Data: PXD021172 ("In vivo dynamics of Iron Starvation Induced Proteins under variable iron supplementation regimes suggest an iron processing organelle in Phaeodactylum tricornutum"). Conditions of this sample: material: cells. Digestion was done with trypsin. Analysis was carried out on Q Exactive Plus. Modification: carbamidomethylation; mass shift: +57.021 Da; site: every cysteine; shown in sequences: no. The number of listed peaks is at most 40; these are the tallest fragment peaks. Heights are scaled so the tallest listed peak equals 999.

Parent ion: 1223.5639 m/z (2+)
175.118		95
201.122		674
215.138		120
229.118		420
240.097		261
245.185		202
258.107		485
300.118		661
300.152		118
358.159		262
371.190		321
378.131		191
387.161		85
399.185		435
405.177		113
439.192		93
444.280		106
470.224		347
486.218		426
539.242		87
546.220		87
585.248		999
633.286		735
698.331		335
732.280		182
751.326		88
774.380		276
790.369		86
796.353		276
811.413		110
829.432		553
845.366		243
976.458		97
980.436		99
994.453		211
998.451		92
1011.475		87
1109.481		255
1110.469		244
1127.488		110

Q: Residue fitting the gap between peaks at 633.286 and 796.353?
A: The observed gap, 163.067, agrees with the residue mass of tyrosine (Y), 163.063.

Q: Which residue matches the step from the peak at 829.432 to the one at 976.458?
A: Between the peaks lies a gap of 147.026, matching methionine (M) with oxidation, for which the residue mass is 147.035.

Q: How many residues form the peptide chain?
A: The peptide has 21 residues.

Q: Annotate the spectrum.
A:
- y2 +LL, 245.19
- y8, 829.43
- y9 +M(+15.99), 976.46
- b2 +DI, 229.12
- b3 +E, 358.16
- b4 +Q, 486.22
- b5 +F, 633.29
- b6 +Y, 796.35
- b8 +TT, 998.45
- b9 +E, 1127.49
- y8-H2O, 811.41
- b8-H2O, 980.44
- b9-H2O, 1109.48
- b9-NH3, 1110.47
- a2, 201.12
- internal-IT, 215.14
- internal-EQ-H2O, 240.10
- internal-EQ, 258.11
- internal-PSD, 300.12
- internal-IEQ, 371.19
- internal-TEM(+15.99), 378.13
- internal-PSDV, 399.19
- internal-EQF, 405.18
- internal-PSDVA, 470.22
- internal-PSDVAD, 585.25

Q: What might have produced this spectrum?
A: DIEQFYTTEITEM(+15.99)PSDVADLL
Probability: 0.99
Runners-up: none in contention

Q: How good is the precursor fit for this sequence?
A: Calc. m/z 1223.5645, error -0.5 ppm.

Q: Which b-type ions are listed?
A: b2, b3, b4, b5, b6, b8 and b9.

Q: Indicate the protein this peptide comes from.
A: RNA helicase (PTTT1_LOCUS44432, A0A8J9X627), residues 305 to 325.